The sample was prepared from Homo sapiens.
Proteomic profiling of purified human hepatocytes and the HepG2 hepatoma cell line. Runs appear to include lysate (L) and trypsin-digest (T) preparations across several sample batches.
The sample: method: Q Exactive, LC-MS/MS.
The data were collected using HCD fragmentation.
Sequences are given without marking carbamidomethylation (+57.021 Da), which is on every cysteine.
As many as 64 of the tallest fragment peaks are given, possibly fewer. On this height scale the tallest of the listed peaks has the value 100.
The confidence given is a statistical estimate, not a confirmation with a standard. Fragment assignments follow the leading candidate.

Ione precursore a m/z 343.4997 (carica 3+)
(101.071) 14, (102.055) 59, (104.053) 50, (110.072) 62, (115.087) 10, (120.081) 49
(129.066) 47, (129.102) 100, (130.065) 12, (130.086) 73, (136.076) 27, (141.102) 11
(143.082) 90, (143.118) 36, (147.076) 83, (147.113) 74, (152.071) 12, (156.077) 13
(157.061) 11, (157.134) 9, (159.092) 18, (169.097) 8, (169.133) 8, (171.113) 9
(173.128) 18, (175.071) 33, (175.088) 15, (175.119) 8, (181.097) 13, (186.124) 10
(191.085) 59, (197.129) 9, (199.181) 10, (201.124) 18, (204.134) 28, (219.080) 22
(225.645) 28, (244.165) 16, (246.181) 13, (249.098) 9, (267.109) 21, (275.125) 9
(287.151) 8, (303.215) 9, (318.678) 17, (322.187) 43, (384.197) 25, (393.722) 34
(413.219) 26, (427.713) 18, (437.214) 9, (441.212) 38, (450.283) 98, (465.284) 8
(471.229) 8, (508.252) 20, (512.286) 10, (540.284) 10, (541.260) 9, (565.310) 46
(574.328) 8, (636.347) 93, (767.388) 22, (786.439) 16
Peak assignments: y1 +K (147.113); y2 +R (303.215); y3 +F (450.283); y3(2+) (225.645); y4 +D (565.310); y5 +A (636.347); y5(2+) (318.678); y6 +M (767.388); y6(2+) (384.197); y7(2+) +S (427.713); y8(2+) +S (471.229); b2 +SS (175.071); y1-H2O (129.102); y1-NH3 (130.086); b2-H2O (157.061); a2 (147.076); int(SM-CO) (191.085); int(SM) (219.080); M immonium (104.053); F immonium (120.081)
Call: SSSMADFRK
Confidence: high
Modified residues: none | Elemental formula: C42H69N13O15S | Calculated mass: 1027.4757 Da | Explained intensity: 51% | Source protein: NAD-dependent protein deacylase sirtuin-5, mitochondrial (SIRT5, Q9NXA8) | Species: Homo sapiens | Order not shown by the fragments: none